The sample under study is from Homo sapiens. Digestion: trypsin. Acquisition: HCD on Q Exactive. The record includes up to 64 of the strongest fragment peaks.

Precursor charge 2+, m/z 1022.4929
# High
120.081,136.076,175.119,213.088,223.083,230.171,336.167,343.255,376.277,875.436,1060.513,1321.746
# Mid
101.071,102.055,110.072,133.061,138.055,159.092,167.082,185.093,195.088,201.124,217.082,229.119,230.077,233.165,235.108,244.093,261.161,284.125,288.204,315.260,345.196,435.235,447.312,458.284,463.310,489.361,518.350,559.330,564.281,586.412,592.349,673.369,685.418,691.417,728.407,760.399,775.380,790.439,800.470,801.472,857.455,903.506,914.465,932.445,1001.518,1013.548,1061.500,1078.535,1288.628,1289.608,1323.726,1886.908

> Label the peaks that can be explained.
133.061 [y1], 343.255 [b1], 458.284 [b2], 559.330 [b3], 673.369 [b4], 760.399 [b5], 875.436 [b6], 932.445 [b7], 1060.513 [b8], 1288.628 [b10], 229.119 [y2-NH3], 315.260 [a1], 101.071 [Q immonium], 102.055 [E immonium], 120.081 [F immonium], 230.171 [intact tag]

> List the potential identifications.
[TMT6plex]-LDTNSDGQLDFSEFLN
Certainty: near certain

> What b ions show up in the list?
b1, b2, b3, b4, b5, b6, b7, b8 and b10.

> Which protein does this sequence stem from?
Protein S100-A11 (S100A11, P31949), residues 67 to 82.

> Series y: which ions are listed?
y1.

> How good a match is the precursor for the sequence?
The calculated value is m/z 1022.4891, and the resulting error is +3.8 ppm.